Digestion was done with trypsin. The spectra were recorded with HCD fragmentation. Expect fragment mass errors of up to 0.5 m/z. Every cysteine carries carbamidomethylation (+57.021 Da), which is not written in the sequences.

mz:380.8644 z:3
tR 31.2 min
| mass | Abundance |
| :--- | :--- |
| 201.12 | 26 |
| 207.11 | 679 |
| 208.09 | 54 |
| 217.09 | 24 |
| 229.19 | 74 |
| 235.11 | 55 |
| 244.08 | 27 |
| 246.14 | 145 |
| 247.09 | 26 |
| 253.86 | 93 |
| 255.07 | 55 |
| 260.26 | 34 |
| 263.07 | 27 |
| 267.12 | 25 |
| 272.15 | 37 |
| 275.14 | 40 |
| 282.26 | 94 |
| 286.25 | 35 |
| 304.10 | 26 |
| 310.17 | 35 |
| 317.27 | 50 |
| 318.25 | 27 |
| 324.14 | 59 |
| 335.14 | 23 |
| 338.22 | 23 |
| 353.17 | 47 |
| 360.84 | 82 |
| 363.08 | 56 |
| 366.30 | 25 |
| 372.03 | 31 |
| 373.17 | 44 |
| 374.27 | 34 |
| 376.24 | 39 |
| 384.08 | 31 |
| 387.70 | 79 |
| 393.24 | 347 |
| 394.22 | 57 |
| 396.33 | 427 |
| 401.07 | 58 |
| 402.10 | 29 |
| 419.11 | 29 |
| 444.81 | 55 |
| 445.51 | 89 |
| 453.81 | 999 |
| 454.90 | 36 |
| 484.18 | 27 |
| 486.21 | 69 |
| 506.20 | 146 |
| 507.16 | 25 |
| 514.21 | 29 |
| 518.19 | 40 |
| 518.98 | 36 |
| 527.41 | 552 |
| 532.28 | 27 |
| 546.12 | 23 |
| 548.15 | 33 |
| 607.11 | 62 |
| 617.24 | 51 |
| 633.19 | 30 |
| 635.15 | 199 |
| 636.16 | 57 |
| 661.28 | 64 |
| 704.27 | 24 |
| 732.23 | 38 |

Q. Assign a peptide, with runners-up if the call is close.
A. {"SFDREIFAR": 0.99}

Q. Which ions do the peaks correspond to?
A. y7^2 (453.81); a2 (207.11); y8^2 (527.41); y6^2 (396.33); y3 (393.24); b5 (635.15); b4 or y4 (506.20); y2 (246.14); y4^2 or b4^2 (253.86); b5 13C (636.16); y3 13C (394.22); b2 (235.11); b2-18 (217.09)

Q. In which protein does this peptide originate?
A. SPbeta prophage-derived uncharacterized protein YopJ (yopJ, O31928), residues 116 to 124.

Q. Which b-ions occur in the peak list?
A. b2 and b5.